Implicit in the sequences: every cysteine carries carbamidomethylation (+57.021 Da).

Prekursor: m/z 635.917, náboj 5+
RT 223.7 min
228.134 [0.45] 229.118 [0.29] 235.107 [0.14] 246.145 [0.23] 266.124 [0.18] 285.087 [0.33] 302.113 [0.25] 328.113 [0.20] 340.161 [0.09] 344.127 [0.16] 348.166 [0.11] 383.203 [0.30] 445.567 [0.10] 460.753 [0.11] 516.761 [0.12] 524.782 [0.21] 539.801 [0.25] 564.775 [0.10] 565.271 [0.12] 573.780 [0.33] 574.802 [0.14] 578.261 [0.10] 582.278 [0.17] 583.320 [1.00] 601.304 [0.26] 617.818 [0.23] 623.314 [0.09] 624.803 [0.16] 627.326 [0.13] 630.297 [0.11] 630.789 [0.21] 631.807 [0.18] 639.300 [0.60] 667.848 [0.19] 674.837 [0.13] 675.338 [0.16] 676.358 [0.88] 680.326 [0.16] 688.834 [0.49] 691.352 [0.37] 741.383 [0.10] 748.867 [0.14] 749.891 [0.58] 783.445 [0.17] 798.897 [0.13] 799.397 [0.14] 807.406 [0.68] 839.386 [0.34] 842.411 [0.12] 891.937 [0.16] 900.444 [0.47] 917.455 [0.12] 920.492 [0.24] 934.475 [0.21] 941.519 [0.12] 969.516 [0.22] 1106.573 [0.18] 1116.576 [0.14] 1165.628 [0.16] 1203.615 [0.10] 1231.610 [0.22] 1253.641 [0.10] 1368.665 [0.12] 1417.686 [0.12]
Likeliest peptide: NPQTHLKDPDMVWDFWSLRPESLHQV
ID confidence: 0.99
Alternative assignments: none close
Intensity explained: 68%
Bonds covered: 15 of 25
Source protein: Catalase (CAT, P04040)
Species: Homo sapiens
What each peak is:
| m/z | ion |
|---|---|
| 583.320 | y_5+ |
| 676.358 | y_11++ |
| 807.406 | y_13++ |
| 639.300 | b_11++ |
| 749.891 | y_12++ |
| 688.834 | b_12++ |
| 900.444 | y_14++ |
| 228.134 | y_2-H2O+ |
| 691.352 | b_6+ |
| 839.386 | b_14++ |
| 573.780 | b_10++ |
| 383.203 | y_3+ |
| 229.118 | y_2-NH3+ |
| 539.801 | y_9++ |
| 302.113 | internal WD |
| 246.145 | y_2+ |
| 630.789 | b_11-NH3++ |
| 934.475 | b_8+ |
| 328.113 | internal DPD |
| 667.848 | y_11-NH3++ |
| 266.124 | internal HQ |
| 344.127 | internal PDM |
| 891.937 | y_14-NH3++ |
| 680.326 | b_12-NH3++ |
| 1165.628 | y_10+ |
| 799.397 | y_13-NH3++ M+1 |
| 574.802 | y_10-NH3++ |
| 798.897 | y_13-NH3++ |
| 565.271 | b_10-NH3++ |
| 630.297 | b_11-H2O++ |
| 741.383 | y_12-NH3++ |
| 578.261 | b_5+ |
| 564.775 | b_10-H2O++ |
| 340.161 | b_3+ |

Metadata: organism=Homo sapiens. Recorded for this sample: material: peripheral blood mononuclear cell nuclear extract; treatment: none (nuclear proteome); extract: nuclear extract, FASP digest; method: label-free, UPS2 spike-in. Precursors were fragmented using HCD.